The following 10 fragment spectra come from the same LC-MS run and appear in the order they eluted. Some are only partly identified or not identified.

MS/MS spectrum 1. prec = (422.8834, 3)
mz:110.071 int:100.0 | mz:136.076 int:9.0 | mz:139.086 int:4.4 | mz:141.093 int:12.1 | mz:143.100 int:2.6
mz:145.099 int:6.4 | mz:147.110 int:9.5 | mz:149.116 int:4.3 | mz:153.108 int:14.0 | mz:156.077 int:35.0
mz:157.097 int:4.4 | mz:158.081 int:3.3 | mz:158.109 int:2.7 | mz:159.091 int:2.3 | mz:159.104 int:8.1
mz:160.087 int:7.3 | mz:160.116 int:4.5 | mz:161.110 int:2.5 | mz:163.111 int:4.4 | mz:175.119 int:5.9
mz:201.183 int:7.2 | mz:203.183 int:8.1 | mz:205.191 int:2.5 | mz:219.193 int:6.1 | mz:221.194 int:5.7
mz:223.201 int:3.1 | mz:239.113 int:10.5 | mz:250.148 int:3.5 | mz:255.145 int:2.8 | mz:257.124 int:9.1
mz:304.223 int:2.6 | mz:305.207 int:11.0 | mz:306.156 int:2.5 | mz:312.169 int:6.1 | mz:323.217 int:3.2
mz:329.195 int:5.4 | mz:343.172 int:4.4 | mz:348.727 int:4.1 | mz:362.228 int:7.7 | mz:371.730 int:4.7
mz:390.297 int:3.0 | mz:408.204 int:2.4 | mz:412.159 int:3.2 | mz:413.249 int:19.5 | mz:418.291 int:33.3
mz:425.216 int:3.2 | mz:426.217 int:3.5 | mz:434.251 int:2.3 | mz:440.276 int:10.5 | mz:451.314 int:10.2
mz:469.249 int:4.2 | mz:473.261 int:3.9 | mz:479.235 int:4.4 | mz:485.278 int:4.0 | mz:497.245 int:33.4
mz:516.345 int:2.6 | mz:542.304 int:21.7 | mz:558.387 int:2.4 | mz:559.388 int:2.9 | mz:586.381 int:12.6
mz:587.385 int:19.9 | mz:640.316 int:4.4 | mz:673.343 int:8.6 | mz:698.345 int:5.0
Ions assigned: [(175.119, "y1 +R"), (329.195, "y3 +GP"), (485.278, "y5 +GV"), (542.304, "y6 +G"), (673.343, "y7 +M"), (343.172, "b3 +RGE"), (497.245, "b5 +PG"), (255.145, "y2-NH3"), (312.169, "y3-NH3"), (479.235, "b5-H2O"), (469.249, "a5")]
Candidates, best first:
- RGEPGPMGGVGPR, confident

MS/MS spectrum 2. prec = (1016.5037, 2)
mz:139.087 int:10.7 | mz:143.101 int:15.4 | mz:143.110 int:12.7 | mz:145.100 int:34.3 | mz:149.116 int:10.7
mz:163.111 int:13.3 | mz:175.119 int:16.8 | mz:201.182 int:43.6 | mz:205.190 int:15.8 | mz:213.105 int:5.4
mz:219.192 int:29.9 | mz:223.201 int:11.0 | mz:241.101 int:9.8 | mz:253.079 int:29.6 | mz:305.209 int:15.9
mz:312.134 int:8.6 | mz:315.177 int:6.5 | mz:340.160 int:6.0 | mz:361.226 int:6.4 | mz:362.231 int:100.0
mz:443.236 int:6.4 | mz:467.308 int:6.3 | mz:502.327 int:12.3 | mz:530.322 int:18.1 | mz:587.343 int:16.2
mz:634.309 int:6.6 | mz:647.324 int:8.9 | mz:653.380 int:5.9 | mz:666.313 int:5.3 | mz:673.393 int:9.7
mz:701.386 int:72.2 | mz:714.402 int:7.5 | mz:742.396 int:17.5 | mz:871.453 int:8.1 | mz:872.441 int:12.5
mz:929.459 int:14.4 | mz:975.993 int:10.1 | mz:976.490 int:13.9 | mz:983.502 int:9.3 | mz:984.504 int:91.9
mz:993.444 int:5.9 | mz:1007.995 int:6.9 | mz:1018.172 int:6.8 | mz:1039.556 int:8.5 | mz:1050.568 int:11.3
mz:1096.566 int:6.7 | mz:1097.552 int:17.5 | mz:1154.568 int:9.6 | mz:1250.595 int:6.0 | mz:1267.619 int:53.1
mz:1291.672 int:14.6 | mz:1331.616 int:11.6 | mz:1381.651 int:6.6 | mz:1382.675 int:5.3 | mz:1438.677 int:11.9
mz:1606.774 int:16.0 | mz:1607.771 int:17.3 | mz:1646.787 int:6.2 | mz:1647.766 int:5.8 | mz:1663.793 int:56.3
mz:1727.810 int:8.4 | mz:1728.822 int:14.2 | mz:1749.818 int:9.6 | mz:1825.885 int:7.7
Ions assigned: [(175.119, "y1 +R"), (993.444, "y9"), (1331.616, "y13"), (666.313, "y13 2+"), (362.231, "b1 +(+304.21)-G"), (530.322, "b3 +PA"), (587.343, "b4 +G"), (701.386, "b5 +N"), (871.453, "b7 +P(+15.99)G"), (1039.556, "b9 +PA"), (1096.566, "b10 +G"), (315.177, "y3-CH4SO"), (443.236, "y4-CH4SO"), (647.324, "y6-CH4SO"), (872.441, "y8-CH4SO"), (929.459, "y9-CH4SO"), (1097.552, "y11-CH4SO"), (1154.568, "y12-CH4SO"), (1267.619, "y13-CH4SO"), (634.309, "y13-CH4SO 2+"), (1381.651, "y14-CH4SO"), (1438.677, "y15-CH4SO"), (1606.774, "y17-CH4SO"), (502.327, "a3"), (673.393, "a5"), (984.504, "precursor-CH4SO 2+"), (1007.995, "precursor-NH3 2+"), (340.160, "internal PAGN"), (1607.771, "y17-CH4SO 13C")]
Candidates, best first:
- (+304.21)-GPAGNP(+15.99)GPAGPQGFQGM(+15.99)R, unlikely
- (+304.21)-GPAGNP(+15.99)GPAGP(+15.99)QGFQGMR, unlikely
The peaks do not settle the modification site.

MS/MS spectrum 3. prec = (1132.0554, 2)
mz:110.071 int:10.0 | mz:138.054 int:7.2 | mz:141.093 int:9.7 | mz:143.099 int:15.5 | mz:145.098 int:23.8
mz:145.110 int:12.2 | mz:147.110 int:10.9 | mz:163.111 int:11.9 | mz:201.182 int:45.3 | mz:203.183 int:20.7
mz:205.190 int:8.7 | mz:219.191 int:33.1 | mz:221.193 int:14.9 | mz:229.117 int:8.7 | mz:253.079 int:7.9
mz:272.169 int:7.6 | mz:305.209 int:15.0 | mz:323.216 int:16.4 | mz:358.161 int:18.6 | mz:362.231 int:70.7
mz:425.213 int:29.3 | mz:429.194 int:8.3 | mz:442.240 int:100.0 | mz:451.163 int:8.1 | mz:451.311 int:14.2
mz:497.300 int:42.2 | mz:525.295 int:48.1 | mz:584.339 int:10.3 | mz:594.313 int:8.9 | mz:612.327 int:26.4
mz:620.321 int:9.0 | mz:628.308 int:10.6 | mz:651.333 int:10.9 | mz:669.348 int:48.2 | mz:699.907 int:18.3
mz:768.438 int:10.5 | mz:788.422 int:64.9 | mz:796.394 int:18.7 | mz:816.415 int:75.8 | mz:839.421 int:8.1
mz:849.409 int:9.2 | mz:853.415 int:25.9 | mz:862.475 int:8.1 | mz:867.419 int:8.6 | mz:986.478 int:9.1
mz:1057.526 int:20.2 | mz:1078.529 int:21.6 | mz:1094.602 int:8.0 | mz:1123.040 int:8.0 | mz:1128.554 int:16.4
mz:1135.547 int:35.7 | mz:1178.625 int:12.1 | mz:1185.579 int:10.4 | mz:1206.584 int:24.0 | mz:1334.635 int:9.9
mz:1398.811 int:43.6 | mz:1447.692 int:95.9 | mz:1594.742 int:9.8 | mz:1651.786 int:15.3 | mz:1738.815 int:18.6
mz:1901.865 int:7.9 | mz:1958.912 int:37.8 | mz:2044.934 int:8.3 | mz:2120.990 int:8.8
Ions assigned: [(272.169, "y2 +PR"), (442.240, "y4 +P(+15.99)G"), (628.308, "y6 +GE"), (796.394, "y8 +PA"), (853.415, "y9 +G"), (1078.529, "y11 +PQ"), (1135.547, "y12 +G"), (1206.584, "y13 +A"), (1334.635, "y15 +GA"), (1447.692, "y16 +P(+15.99)"), (1594.742, "y17 +F"), (1651.786, "y18 +G"), (1738.815, "y19 +S"), (1901.865, "y20 +Y"), (362.231, "b1 +(+304.21)-G"), (525.295, "b2 +Y"), (612.327, "b3 +S"), (669.348, "b4 +G"), (816.415, "b5 +F"), (986.478, "b7 +P(+15.99)G"), (1057.526, "b8 +A"), (1128.554, "b9 +A"), (1185.579, "b10 +G"), (425.213, "y4-NH3"), (594.313, "b3-H2O"), (651.333, "b4-H2O"), (497.300, "a2"), (584.339, "a3"), (788.422, "a5"), (1123.040, "precursor-H2O 2+"), (305.209, "whole tag")]
Candidates, best first:
- (+304.21)-GYSGFP(+15.99)GAAGPQGPAGEP(+15.99)GPR, likely

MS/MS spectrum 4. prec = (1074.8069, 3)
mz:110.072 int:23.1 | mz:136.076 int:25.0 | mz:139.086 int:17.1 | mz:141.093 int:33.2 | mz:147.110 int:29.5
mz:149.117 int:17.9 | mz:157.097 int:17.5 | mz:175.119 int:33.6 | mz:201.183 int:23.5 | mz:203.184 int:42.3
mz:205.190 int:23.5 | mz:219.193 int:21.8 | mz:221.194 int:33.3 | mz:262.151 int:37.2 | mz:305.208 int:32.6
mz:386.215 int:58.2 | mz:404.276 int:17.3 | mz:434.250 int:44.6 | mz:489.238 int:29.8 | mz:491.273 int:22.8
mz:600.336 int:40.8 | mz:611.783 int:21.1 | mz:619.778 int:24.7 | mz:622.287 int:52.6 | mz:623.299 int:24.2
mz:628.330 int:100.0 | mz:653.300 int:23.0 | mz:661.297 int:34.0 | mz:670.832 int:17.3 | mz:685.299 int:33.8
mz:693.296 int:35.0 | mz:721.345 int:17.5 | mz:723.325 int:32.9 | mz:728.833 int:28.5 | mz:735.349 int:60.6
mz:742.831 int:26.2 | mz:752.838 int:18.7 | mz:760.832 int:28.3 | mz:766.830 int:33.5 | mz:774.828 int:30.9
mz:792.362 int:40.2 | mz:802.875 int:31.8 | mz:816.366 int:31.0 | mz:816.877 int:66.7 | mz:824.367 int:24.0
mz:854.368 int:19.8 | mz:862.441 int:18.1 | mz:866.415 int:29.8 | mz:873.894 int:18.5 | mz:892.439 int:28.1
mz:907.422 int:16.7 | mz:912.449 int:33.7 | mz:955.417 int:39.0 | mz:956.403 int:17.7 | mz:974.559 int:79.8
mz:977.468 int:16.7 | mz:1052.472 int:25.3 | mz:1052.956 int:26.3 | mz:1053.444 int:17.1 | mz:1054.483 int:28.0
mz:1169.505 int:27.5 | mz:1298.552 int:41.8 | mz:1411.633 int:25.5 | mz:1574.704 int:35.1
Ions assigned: [(175.119, "y1 +R"), (262.151, "y2 +S"), (622.287, "y6"), (723.325, "y7 +T"), (854.368, "y8 +M"), (955.417, "y9 +T"), (1054.483, "y10 +V"), (1169.505, "y11 +D"), (1298.552, "y12 +E"), (1411.633, "y13 +I"), (434.250, "b1 +(+304.21)-E"), (110.072, "immonium H"), (136.076, "immonium Y")]
Candidates, best first:
- (+304.21)-ESHPHDM(+15.99)N(+0.98)MYVFIEDVTMTSGSESR as its M+2 isotope, possible
- (+304.21)-ESHPHDM(+15.99)NMYVFIEDVTMTSGSESR as its M+3 isotope, unlikely
- (+304.21)-ESHPHDMNM(+15.99)YVFIEDVTMTSGSESR as its M+3 isotope, unlikely

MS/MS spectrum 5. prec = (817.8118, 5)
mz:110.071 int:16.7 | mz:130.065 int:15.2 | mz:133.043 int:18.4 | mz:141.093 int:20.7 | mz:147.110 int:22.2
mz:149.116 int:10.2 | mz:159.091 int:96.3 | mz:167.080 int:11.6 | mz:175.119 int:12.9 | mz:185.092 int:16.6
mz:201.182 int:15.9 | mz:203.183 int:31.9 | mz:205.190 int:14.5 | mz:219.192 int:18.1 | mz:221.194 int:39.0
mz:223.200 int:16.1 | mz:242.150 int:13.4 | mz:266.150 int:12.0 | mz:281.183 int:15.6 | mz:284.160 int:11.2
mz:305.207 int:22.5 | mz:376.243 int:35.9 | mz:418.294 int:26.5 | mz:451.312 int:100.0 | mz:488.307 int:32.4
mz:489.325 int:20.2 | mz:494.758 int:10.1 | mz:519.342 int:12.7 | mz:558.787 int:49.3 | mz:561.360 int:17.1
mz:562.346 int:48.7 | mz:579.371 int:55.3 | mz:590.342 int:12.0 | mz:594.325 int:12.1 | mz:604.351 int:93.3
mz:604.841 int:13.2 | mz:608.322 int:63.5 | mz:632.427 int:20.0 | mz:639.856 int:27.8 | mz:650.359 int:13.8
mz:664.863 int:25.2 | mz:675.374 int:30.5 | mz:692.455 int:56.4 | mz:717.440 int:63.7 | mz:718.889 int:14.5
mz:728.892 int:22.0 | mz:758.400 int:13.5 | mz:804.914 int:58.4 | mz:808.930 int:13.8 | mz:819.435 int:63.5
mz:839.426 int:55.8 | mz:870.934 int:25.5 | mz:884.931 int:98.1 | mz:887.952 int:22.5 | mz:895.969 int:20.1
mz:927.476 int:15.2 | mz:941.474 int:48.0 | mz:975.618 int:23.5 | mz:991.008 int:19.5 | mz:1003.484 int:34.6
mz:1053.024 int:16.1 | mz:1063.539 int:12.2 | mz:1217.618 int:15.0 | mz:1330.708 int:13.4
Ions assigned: [(451.312, "y1 +K(+304.21)"), (579.371, "y2 +Q"), (692.455, "y3 +L"), (975.618, "y6 +PSV"), (488.307, "y6 2+"), (758.400, "y12 2+"), (808.930, "y13 2+ +T"), (887.952, "y15 2+ +GT"), (1053.024, "y18 2+ +SGW"), (376.243, "b1 +(+304.21)-A"), (489.325, "b2 +I"), (604.351, "b3 +D"), (717.440, "b4 +I"), (639.856, "b10 2+"), (675.374, "b11 2+ +A"), (718.889, "b12 2+ +S"), (804.914, "b14 2+ +GD"), (884.931, "b15 2+ +C(+57.02)"), (941.474, "b16 2+ +I"), (991.008, "b17 2+ +V"), (561.360, "y2-H2O"), (562.346, "y2-NH3"), (167.080, "internal PS-H2O"), (185.092, "internal PS"), (242.150, "internal LQ"), (266.150, "internal PSV-H2O"), (284.160, "internal PSV"), (110.071, "immonium H"), (133.043, "immonium C(cam)"), (159.091, "immonium W")]
Candidates, best first:
- (+304.21)-AIDIPAQGHAASGDC(+57.02)IVSGWGTTSEGGSTPSVLQK(+304.21), carrying a sodium ion in place of a proton (+21.982 Da) at an undetermined site, probable

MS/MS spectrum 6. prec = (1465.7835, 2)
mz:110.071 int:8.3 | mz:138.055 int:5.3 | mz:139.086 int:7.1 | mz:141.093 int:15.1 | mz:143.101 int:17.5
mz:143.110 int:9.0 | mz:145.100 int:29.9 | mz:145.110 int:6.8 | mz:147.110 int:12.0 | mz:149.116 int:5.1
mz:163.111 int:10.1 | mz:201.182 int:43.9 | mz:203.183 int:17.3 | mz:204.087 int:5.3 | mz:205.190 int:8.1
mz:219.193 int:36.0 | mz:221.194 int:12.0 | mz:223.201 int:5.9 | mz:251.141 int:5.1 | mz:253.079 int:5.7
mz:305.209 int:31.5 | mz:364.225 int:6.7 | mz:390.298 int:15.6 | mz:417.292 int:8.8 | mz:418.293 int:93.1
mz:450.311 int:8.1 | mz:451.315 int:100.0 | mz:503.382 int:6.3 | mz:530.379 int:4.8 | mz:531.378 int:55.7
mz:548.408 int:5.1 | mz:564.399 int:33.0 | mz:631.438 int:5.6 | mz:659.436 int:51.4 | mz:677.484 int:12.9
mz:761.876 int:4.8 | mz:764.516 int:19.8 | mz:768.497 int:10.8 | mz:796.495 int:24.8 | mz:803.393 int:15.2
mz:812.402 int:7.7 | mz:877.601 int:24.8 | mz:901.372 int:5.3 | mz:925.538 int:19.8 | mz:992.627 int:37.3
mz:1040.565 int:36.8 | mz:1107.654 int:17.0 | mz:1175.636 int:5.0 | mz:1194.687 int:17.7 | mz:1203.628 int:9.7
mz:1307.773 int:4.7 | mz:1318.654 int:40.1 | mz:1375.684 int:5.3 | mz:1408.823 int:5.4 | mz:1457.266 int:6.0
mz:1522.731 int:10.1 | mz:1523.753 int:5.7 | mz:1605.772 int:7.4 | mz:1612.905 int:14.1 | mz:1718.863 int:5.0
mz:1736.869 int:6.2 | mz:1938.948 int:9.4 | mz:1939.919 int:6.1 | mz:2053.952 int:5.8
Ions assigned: [(451.315, "y1 +K(+304.21)"), (564.399, "y2 +L"), (677.484, "y3 +L"), (764.516, "y4 +S"), (877.601, "y5 +I"), (992.627, "y6 +D"), (1107.654, "y7 +N(+0.98)"), (1194.687, "y8 +S"), (1307.773, "y9 +I"), (1408.823, "y10 +T"), (1612.905, "y12 +GF"), (418.293, "b1 +(+304.21)-I"), (531.378, "b2 +I"), (659.436, "b3 +Q"), (796.495, "b4 +H"), (925.538, "b5 +E"), (1040.565, "b6 +D"), (1203.628, "b7 +Y"), (1318.654, "b8 +N(+0.98)"), (1375.684, "b9 +G"), (1522.731, "b10 +F"), (761.876, "b10 2+"), (812.402, "b11 2+ +T"), (1736.869, "b12 +I"), (1938.948, "b14 +SN(+0.98)"), (2053.952, "b15 +D"), (1605.772, "b11-H2O"), (803.393, "b11-H2O 2+"), (1718.863, "b12-H2O"), (390.298, "a1"), (503.382, "a2"), (631.438, "a3"), (768.497, "a4"), (1175.636, "a7"), (1457.266, "precursor-NH3 2+"), (110.071, "immonium H")]
Candidates, best first:
- (+304.21)-IIQHEDYN(+0.98)GFTISN(+0.98)DISLLK(+304.21), possible
- (+304.21)-IIQHEDYN(+0.98)GFTLSN(+0.98)DISLLK(+304.21), possible
The sequence fits with Ile and with Leu.

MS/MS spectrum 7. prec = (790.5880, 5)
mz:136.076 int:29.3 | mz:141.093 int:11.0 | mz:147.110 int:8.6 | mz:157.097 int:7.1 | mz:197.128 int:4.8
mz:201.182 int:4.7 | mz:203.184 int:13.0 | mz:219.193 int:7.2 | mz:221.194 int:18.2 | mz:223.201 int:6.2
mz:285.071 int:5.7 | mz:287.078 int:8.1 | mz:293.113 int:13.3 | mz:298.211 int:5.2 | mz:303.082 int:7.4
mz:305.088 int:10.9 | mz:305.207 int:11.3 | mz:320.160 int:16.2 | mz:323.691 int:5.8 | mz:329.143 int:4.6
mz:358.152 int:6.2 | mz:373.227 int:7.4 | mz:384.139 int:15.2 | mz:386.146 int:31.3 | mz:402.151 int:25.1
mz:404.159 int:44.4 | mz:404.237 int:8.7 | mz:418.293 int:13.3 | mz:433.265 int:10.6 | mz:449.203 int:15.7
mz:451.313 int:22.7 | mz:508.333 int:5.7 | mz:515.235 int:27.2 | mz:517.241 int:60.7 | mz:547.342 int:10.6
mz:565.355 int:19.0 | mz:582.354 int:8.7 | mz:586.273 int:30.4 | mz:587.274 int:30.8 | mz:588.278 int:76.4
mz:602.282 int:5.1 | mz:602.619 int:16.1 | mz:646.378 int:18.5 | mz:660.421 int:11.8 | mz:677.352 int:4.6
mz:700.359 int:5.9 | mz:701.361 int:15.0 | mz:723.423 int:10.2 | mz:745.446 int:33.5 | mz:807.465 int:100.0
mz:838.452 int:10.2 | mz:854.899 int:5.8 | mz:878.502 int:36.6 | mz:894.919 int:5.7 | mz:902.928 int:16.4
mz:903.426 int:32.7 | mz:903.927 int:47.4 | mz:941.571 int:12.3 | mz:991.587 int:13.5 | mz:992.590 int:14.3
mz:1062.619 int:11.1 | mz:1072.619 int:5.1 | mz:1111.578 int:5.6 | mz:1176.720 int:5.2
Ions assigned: [(451.313, "y1 +K(+304.21)"), (508.333, "y2 +G"), (565.355, "y3 +G"), (723.423, "y5 +GT"), (838.452, "y6 +D"), (1111.578, "y8 +C(+57.02)I"), (433.265, "b1 +(+304.21)-Q"), (646.378, "b3 +VN"), (745.446, "b4 +V"), (941.571, "b6 +PV"), (1072.619, "b7 +M"), (136.076, "immonium Y")]
Candidates, best first:
- (+304.21)-QVNVPVMTNN(+0.98)DC(+57.02)DSVYGIVGDGVVC(+57.02)IDGTGGK(+304.21), unlikely
- (+304.21)-QVNVPVMTN(+0.98)NDC(+57.02)DSVYGIVGDGVVC(+57.02)IDGTGGK(+304.21), unlikely
- (+304.21)-QVNVPVMTNNDC(+57.02)DSVYGIVGDGVVC(+57.02)IDGTGGK(+304.21) as its M+1 isotope, unlikely
The extra dalton could be deamidation or an isotope peak.

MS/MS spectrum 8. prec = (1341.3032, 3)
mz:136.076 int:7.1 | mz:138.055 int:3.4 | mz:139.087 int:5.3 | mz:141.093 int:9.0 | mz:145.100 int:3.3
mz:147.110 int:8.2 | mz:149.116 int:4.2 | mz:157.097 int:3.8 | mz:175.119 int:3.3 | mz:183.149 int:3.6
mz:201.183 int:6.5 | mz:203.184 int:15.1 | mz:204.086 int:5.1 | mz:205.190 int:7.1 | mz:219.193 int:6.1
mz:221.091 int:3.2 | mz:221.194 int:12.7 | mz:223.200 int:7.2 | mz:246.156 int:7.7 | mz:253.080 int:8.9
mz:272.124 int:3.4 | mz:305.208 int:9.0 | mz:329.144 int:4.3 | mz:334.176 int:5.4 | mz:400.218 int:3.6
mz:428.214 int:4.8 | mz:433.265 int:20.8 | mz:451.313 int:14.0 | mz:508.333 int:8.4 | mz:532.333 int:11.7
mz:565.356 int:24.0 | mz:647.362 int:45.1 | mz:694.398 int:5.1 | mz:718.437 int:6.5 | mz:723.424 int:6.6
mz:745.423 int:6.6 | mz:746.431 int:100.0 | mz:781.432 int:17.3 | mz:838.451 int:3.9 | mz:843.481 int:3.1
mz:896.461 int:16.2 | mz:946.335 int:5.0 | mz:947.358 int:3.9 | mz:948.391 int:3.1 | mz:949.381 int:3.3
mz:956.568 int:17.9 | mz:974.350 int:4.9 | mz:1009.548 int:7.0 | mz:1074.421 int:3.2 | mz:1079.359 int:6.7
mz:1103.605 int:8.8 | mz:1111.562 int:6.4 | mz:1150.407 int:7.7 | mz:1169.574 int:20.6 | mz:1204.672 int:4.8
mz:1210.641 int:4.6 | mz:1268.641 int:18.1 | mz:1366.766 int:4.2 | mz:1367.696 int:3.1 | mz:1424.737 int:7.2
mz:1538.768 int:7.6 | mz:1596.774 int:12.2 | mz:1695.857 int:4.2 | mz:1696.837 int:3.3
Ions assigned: [(451.313, "y1 +K(+304.21)"), (508.333, "y2 +G"), (565.356, "y3 +G"), (694.398, "y4 +E"), (781.432, "y5 +S"), (896.461, "y6 +D"), (1009.548, "y7 +I"), (1169.574, "y8 +C(+57.02)"), (1268.641, "y9 +V"), (1367.696, "y10 +V"), (1424.737, "y11 +G"), (1596.774, "y13 +GN(+0.98)"), (1695.857, "y14 +V"), (433.265, "b1 +(+304.21)-Q"), (532.333, "b2 +V"), (647.362, "b3 +D"), (746.431, "b4 +V"), (843.481, "b5 +P"), (956.568, "b6 +I"), (1103.605, "b7 +M(+15.99)"), (1204.672, "b8 +T"), (246.156, "y2-NH3 2+"), (718.437, "a4"), (157.097, "internal VG"), (221.091, "internal YG"), (272.124, "internal VGN(+0.98)"), (329.144, "internal VGN(+0.98)G"), (334.176, "internal AVY"), (136.076, "immonium Y"), (305.208, "whole tag")]
Candidates, best first:
- (+304.21)-QVDVPIM(+15.99)TNDDC(+57.02)N(+0.98)AVYGIVGN(+0.98)GVVC(+57.02)IDSEGGK(+304.21), possible
- (+304.21)-QVDVPIM(+15.99)TN(+0.98)DDC(+57.02)NAVYGIVGN(+0.98)GVVC(+57.02)IDSEGGK(+304.21), unlikely
- (+304.21)-QVDVPIM(+15.99)TNDDC(+57.02)NAVYGIVGN(+0.98)GVVC(+57.02)IDSEGGK(+304.21) as its M+1 isotope, unlikely

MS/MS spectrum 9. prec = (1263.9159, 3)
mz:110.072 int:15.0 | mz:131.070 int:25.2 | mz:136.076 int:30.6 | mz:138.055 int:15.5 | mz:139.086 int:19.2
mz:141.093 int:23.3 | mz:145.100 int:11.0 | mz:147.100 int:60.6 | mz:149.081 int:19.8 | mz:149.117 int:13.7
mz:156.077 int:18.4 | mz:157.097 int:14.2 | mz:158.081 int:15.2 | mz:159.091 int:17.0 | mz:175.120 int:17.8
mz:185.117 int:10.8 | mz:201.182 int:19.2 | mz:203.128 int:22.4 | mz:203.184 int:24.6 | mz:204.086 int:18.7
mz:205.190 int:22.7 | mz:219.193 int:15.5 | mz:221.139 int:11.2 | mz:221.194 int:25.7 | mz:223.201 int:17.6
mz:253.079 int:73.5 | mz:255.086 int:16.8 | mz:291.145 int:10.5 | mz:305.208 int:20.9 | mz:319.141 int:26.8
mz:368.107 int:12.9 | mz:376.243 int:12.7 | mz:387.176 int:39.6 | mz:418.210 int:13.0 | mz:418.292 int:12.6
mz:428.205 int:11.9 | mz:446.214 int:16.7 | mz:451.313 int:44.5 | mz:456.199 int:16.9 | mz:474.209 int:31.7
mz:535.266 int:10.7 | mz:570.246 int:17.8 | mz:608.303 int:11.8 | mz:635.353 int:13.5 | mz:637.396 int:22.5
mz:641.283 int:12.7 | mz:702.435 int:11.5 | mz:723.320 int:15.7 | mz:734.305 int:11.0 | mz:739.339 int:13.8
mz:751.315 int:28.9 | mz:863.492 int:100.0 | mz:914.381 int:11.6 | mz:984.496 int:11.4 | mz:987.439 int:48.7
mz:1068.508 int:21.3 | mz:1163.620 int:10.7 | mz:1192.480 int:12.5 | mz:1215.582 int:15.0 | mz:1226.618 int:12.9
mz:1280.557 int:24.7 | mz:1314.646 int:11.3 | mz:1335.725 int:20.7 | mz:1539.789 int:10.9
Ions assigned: [(175.120, "y1 +R"), (739.339, "y6"), (1280.557, "y11"), (1068.508, "b8"), (1215.582, "b9 +F"), (1314.646, "b10 +V")]
Candidates, best first:
- (+304.21)-TDTNFGGAFVVDSIM(+15.99)NFNQEPNSQDSSENFR as its M+2 isotope, possible

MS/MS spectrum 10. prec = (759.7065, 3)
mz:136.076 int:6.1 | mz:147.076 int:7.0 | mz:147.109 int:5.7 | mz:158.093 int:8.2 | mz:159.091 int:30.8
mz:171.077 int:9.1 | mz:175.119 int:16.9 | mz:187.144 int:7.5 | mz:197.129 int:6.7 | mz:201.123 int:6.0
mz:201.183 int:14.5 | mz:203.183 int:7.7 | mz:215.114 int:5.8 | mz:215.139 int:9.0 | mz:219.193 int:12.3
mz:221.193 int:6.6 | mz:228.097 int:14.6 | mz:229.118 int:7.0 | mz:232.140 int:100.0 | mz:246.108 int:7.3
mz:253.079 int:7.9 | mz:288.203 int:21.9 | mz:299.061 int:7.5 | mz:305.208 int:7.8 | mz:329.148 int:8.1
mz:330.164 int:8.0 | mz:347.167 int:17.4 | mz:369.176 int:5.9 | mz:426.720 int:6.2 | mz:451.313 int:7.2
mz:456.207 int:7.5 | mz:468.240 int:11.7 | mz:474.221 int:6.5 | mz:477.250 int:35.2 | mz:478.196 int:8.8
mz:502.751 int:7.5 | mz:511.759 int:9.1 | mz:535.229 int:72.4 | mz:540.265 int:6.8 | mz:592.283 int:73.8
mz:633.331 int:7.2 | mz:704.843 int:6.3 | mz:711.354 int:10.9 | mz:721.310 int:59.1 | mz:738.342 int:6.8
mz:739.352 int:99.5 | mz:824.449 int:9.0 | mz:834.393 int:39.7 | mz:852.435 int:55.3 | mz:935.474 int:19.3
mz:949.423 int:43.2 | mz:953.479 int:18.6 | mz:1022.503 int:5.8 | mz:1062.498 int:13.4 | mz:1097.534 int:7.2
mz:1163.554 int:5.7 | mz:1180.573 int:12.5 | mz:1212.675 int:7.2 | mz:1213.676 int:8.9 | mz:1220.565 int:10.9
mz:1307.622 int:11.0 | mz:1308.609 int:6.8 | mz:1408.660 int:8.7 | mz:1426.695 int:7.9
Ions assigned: [(175.119, "y1 +R"), (232.140, "y2 +G"), (347.167, "y3 +N(+0.98)"), (477.250, "b2 +(+304.21)-GD"), (592.283, "b3 +D"), (739.352, "b4 +F"), (852.435, "b5 +L"), (953.479, "b6 +T"), (1097.534, "b8 +SG"), (1426.695, "b11 +TLD"), (158.093, "y1-NH3"), (215.114, "y2-NH3"), (834.393, "y15-NH3 2+"), (949.423, "y17-NH3 2+"), (935.474, "b6-H2O"), (1022.503, "b7-H2O"), (1180.573, "b9-H2O"), (1408.660, "b11-H2O"), (711.354, "a4"), (187.144, "internal LT-CO"), (197.129, "internal LT-H2O"), (201.123, "internal LD-CO"), (215.139, "internal LT"), (228.097, "internal TSG-H2O"), (229.118, "internal LD"), (246.108, "internal TSG"), (330.164, "internal TLD"), (159.091, "immonium W"), (305.208, "whole tag")]
Candidates, best first:
- (+304.21)-GDDFLTSGTLDLWGM(+15.99)N(+0.98)GR as its M+1 isotope, likely
- (+304.21)-GDDFLTSGTLDLWGM(+15.99)NGR as its M+2 isotope, unlikely
The extra dalton could be deamidation or an isotope peak.

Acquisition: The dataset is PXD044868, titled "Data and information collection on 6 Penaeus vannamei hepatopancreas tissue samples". In terms of species, the sample is from Penaeus vannamei. Recorded for this sample: material: hepatopancreas; treatment: white spot syndrome virus infection; time: 12 h post infection. The protein sample was treated with trypsin for digestion. Spectra were acquired on Q Exactive HF.